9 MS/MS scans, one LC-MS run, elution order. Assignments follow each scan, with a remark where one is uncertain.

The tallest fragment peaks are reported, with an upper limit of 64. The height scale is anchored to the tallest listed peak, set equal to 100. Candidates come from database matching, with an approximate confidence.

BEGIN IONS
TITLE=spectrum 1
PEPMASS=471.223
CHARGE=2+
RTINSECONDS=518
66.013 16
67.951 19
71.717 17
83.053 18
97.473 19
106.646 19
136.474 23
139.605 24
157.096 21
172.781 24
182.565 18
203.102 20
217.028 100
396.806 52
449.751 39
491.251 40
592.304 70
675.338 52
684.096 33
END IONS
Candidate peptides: no confident match

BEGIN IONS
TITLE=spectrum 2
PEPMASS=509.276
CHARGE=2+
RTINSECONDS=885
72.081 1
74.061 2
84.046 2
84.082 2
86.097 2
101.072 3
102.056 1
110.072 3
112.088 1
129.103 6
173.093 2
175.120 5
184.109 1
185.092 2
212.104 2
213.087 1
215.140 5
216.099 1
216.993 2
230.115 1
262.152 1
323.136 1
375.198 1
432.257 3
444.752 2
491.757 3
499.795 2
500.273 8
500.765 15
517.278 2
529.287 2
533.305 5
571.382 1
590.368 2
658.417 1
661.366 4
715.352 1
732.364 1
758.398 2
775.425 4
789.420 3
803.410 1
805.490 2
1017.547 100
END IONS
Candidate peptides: none found

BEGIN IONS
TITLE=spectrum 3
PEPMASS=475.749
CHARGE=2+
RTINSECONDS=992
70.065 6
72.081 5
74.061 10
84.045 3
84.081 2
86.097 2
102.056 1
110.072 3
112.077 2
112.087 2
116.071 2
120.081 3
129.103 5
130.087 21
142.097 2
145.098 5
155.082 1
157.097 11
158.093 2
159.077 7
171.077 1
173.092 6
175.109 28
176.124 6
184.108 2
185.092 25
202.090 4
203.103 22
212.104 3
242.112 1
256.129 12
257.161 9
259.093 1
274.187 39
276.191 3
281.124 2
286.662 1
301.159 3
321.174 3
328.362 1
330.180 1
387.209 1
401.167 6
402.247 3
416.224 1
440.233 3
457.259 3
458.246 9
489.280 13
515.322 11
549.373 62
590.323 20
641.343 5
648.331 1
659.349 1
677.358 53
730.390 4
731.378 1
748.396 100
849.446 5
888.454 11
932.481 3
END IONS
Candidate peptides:
  TTASTSQVR (prob. 99%)
Peaks accounted for:
274.187  y2
402.247  y3
489.280  y4
590.323  y5
677.358  y6
748.396  y7
849.446  y8
203.103  b2
158.093  y1-NH3
257.161  y2-NH3
286.662  y5-H2O^2+
659.349  y6-H2O
330.180  y6-H2O^2+
730.390  y7-H2O
416.224  y8-H2O^2+
185.092  b2-H2O
256.129  b3-H2O
74.061  a1
175.109  a2
145.098  internal TA-CO
155.082  internal TA-H2O
159.077  internal AS
173.092  internal TA
72.081  V immonium
84.045  Q-NH3 immonium
112.087  R-NH3 immonium

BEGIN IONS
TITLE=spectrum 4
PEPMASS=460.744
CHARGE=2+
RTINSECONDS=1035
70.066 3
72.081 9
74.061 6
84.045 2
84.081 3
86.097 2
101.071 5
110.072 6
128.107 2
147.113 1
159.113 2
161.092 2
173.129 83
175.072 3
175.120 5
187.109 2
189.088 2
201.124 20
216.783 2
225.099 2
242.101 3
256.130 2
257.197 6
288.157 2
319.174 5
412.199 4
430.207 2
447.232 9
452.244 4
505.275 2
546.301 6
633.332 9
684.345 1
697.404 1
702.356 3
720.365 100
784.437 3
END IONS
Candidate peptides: unassigned

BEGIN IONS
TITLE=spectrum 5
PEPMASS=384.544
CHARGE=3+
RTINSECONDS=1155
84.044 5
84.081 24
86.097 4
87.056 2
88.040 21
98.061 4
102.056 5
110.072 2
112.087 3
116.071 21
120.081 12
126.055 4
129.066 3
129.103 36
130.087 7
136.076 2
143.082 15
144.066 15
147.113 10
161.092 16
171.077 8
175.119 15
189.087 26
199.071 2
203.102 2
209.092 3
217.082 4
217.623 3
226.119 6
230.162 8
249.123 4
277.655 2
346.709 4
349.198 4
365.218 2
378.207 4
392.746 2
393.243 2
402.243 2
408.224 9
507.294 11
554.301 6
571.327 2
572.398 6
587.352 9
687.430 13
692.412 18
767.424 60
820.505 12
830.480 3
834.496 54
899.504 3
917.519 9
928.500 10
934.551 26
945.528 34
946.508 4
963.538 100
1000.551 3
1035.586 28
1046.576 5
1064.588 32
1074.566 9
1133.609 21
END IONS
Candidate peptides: no confident match
Seems to contain ions of: DTNKGKVNFK, 3+, precursor 384.21. Ions: y1 147.113, b2 217.082, y3 408.224, y4 507.294, y6 692.412, y7 820.505, y8 934.551

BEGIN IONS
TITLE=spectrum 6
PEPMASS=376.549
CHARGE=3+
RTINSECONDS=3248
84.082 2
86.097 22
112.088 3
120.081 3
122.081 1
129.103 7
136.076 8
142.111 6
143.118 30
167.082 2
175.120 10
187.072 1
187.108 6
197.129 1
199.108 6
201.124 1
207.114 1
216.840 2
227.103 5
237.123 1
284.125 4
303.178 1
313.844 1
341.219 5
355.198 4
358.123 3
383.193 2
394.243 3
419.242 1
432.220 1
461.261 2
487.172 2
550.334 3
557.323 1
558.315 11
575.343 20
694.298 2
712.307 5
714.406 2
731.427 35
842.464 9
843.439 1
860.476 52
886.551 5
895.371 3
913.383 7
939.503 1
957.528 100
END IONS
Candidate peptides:
  GLPEGVPFRR (prob. 95%)
Peaks accounted for:
175.120  y1
575.343  y4
731.427  y6
860.476  y7
957.528  y8
461.261  y3-NH3
558.315  y4-NH3
714.406  y6-NH3
842.464  y7-H2O
143.118  a2
187.072  internal EG
197.129  internal VP
199.108  internal PE-CO
227.103  internal PE
284.125  internal PEG
383.193  internal PEGV
86.097  L/I immonium
112.088  R-NH3 immonium
120.081  F immonium

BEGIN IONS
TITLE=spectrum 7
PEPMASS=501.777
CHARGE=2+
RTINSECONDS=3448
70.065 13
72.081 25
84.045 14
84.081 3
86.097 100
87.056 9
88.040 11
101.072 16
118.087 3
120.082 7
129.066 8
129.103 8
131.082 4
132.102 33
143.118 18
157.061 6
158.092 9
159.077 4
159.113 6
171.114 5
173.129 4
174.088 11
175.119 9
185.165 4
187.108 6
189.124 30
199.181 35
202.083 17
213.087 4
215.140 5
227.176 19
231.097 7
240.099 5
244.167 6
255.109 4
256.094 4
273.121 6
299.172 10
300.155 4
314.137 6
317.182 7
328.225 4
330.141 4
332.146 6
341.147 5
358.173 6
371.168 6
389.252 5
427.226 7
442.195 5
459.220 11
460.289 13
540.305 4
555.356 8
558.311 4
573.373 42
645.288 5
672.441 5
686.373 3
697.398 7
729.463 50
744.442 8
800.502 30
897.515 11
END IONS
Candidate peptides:
  ILTETQQGL (prob. 90%)
Peaks accounted for:
132.102  y1
189.124  y2
317.182  y3
227.176  b2
328.225  b3
558.311  b5
686.373  b6
171.114  y2-H2O
299.172  y3-H2O
300.155  y3-NH3
540.305  b5-H2O
199.181  a2
314.137  internal TET-H2O
332.146  internal TET
358.173  internal TQQ
84.045  E-H2O immonium
86.097  L/I immonium
101.072  Q immonium

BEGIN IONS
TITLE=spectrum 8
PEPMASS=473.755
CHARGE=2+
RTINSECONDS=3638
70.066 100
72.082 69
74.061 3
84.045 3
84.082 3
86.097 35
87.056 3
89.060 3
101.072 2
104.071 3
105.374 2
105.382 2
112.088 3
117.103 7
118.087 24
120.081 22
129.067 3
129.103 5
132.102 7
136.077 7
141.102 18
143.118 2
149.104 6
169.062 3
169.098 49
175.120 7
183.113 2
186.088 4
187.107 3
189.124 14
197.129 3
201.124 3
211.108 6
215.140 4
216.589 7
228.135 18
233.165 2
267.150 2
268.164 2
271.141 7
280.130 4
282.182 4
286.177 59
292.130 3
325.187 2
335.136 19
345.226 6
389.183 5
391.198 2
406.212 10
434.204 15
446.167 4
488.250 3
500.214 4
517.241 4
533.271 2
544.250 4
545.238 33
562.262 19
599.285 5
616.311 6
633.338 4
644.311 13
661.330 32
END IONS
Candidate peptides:
  VQYGNVPAV (prob. 85%)
Peaks accounted for:
118.087  y1
189.124  y2
286.177  y3
228.135  b2
391.198  b3
562.262  b5
661.330  b6
268.164  y3-H2O
211.108  b2-NH3
544.250  b5-H2O
545.238  b5-NH3
644.311  b6-NH3
633.338  a6
141.102  internal PA-CO
169.098  internal PA
197.129  internal VP
271.141  internal GNV
292.130  internal QY
335.136  internal YGN
434.204  internal YGNV
70.066  P immonium
72.082  V immonium
84.045  Q-NH3 immonium
87.056  N immonium
101.072  Q immonium
136.077  Y immonium

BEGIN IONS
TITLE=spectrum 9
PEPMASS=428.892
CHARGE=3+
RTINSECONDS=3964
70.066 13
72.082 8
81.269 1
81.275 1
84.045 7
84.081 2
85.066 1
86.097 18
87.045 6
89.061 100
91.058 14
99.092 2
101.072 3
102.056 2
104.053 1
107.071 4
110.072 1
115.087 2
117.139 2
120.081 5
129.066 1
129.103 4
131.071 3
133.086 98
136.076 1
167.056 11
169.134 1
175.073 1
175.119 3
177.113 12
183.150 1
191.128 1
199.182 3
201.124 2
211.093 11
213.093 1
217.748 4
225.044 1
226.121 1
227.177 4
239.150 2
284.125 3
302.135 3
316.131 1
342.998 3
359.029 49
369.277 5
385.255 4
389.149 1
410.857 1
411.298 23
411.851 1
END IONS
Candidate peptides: no confident match

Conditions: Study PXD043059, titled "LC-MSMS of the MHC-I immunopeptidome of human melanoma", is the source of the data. Organism of origin: Homo sapiens. The sample: extract: MHC class I immunoprecipitated peptides. Was there a digestion step? No, the peptides were measured without protease treatment. The peptides were measured on orbitrap.